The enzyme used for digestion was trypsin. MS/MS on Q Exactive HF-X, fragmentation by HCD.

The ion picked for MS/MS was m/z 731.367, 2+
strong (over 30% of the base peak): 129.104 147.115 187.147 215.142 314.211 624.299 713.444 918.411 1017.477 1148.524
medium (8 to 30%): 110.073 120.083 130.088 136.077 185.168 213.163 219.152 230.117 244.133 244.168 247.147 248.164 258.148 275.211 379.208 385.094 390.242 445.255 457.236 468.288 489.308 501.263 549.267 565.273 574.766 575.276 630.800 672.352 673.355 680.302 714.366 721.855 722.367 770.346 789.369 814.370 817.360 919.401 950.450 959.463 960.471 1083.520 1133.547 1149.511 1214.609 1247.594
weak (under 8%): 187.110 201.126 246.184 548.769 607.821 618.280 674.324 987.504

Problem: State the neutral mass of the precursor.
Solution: 1460.719 Da. Working: subtract the proton mass 1.00728 from the m/z, then multiply by 2.

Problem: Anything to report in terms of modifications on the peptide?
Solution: No modifications to list.

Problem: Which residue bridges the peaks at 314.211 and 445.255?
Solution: Gap 131.044: methionine (M), residue mass 131.040.

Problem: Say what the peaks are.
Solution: y1 at 147.115; y2 at 248.164; y3 at 379.208; y5 at 565.273; y6 at 680.302; y7 at 817.360; y8 at 918.411; y9 at 1017.477; y10 at 1148.524; y10++ at 574.766; y11 at 1247.594; y11++ at 624.299; b2 at 215.142; b3 at 314.211; b4 at 445.255; b10 at 1083.520; y1-H2O at 129.104; y1-NH3 at 130.088; a2 at 187.147; prec-H2O++ at 722.367; internal IV-CO at 185.168; internal VT at 201.126; internal IV at 213.163; Imm-H at 110.073

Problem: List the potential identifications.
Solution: TIVMVTHDADMTK
Match confidence: almost certain, 99%
Runners-up: -

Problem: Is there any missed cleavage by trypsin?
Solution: The peptide contains none.

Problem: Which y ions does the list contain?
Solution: y1, y2, y3, y5, y6, y7, y8, y9, y10 and y11.

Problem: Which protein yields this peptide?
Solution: ABC transporter ATP-binding protein (RAK27_06600, A0AAW9JS26, Carnobacterium maltaromaticum), residues 203 to 215.

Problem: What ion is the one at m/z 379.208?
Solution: m/z 379.208 represents y3, namely the last 3 residues (MTK), charge 1+.